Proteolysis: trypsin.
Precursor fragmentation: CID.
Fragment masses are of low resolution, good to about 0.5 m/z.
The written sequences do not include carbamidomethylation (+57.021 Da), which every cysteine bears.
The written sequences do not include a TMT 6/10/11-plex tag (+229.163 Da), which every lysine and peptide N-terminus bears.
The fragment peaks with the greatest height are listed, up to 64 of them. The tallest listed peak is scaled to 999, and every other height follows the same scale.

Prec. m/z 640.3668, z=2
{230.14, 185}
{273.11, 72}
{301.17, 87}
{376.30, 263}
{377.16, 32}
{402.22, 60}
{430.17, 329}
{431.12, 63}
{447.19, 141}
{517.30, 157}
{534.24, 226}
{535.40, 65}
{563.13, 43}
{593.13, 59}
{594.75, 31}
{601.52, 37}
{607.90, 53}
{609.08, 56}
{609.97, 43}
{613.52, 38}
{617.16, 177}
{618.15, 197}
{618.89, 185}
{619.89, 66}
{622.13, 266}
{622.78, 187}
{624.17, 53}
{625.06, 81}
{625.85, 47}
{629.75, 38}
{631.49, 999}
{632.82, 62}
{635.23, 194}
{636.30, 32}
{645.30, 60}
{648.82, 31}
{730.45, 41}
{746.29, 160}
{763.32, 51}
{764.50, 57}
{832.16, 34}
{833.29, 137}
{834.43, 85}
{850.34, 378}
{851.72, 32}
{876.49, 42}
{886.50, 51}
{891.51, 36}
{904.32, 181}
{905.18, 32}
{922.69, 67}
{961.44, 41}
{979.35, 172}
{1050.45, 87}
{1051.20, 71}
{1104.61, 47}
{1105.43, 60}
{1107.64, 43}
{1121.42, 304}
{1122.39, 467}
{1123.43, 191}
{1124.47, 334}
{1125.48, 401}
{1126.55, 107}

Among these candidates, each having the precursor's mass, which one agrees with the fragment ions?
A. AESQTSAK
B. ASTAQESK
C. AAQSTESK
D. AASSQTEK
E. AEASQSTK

A

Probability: 99%
Assignments: 376.30 [y(1)] | 447.19 [y(2)] | 534.24 [y(3)] | 635.23 [y(4)] | 763.32 [y(5)] | 850.34 [y(6)] | 979.35 [y(7)] | 301.17 [b(1)] | 430.17 [b(2)] | 645.30 [b(4)] | 746.29 [b(5)] | 833.29 [b(6)] | 904.32 [b(7)] | 961.44 [y(7)-H2O] | 273.11 [a(1)] | 402.22 [a(2)] | 517.30 [b(3) or y(3)-NH3] | 631.49 [precursor-H2O++] | 377.16 [y(1) isotope] | 431.12 [b(2) isotope] | 535.40 [y(3) isotope] | 636.30 [y(4) isotope] | 834.43 [b(6) isotope] | 905.18 [b(7) isotope]